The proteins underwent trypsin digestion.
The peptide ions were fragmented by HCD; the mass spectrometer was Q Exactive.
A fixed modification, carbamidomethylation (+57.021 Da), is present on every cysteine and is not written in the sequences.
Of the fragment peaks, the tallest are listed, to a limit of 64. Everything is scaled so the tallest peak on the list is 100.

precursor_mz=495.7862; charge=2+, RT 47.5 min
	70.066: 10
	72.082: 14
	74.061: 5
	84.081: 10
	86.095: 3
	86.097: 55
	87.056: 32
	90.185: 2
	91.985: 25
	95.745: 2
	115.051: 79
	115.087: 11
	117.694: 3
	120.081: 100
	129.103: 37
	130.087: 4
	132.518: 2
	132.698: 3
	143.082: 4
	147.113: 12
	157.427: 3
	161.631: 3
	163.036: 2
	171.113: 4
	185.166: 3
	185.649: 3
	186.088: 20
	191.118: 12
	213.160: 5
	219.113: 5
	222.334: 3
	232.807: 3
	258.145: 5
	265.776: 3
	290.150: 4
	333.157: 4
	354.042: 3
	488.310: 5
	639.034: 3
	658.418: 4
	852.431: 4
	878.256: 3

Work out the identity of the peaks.
147.113 -> y(1), 488.310 -> y(4), 658.418 -> y(6), 115.051 -> b(1), 186.088 -> b(2), 333.157 -> b(3), 129.103 -> y(1)-H2O, 130.087 -> y(1)-NH3, 258.145 -> y(2)-H2O, 87.056 -> a(1), 171.113 -> int. AV, 185.166 -> int. VL-CO, 191.118 -> int. AF-CO, 213.160 -> int. VL, 219.113 -> int. AF, 290.150 -> int. AFA, 72.082 -> imm V, 84.081 -> imm K-NH3, 86.097 -> imm L/I, 120.081 -> imm F

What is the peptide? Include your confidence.
(+43.01)-AAFAVLVEK
How sure: 85%
Lower-ranked matches: none of these - 15%

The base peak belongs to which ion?
At m/z 120.081: imm F, corresponding to the immonium ion of phenylalanine.

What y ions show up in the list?
y1, y4 and y6.

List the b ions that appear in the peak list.
b1, b2 and b3.